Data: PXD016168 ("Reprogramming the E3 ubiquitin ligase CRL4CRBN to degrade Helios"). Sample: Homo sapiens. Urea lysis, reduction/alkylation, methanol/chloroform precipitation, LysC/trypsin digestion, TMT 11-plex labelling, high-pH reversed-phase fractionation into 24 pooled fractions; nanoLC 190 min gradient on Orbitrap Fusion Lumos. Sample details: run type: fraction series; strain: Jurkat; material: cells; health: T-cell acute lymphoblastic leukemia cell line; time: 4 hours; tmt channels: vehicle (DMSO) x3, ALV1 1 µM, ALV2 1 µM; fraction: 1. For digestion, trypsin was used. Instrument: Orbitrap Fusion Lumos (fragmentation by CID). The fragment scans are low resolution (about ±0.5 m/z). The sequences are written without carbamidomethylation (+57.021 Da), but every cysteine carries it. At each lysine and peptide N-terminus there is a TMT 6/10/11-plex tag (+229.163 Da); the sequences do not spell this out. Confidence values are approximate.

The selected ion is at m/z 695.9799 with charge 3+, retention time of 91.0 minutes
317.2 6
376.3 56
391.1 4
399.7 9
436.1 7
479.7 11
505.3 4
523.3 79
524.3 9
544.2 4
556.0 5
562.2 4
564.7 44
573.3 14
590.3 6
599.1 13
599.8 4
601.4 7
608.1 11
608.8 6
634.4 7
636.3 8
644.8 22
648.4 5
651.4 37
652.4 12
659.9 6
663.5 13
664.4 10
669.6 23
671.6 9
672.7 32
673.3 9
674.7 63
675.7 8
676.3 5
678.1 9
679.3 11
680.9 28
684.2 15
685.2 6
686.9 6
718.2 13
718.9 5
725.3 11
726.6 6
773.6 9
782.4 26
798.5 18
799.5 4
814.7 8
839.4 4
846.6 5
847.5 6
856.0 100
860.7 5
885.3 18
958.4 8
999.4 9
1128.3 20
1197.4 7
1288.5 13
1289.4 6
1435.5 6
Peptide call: CN(deam)GYCNECFQFK [very strong, 98%]
Chemical formula: C84[13C]8H134N20[15N]2O27S3
Calculated monoisotopic mass: 2084.9160 Da
Bond coverage: 9 of 11
Protein match: Tumor necrosis factor alpha-induced protein 3 (TNFAIP3, P21580)
Organism: Homo sapiens
Measured neutral mass: 2084.918 Da
Fragment ions:
- y(1), 376.3
- y(4) 2+, 399.7
- y(5) 2+, 479.7
- y(2), 523.3
- y(2) M+1, 524.3
- b(3), 562.2
- b(7) 2+, 564.7
- y(7) 2+, 601.4
- y(3)-NH3, 634.4
- b(8) 2+, 644.8
- y(3), 651.4
- y(3) M+1, 652.4
- b(9) 2+, 718.2
- b(4), 725.3
- b(10) 2+ or y(10)-H2O 2+, 782.4
- y(4), 798.5
- y(4) M+1, 799.5
- b(11) 2+, 856.0
- b(5), 885.3
- y(5), 958.4
- b(6), 999.4
- b(7), 1128.3
- b(8), 1288.5
- b(8) M+1, 1289.4
- b(9), 1435.5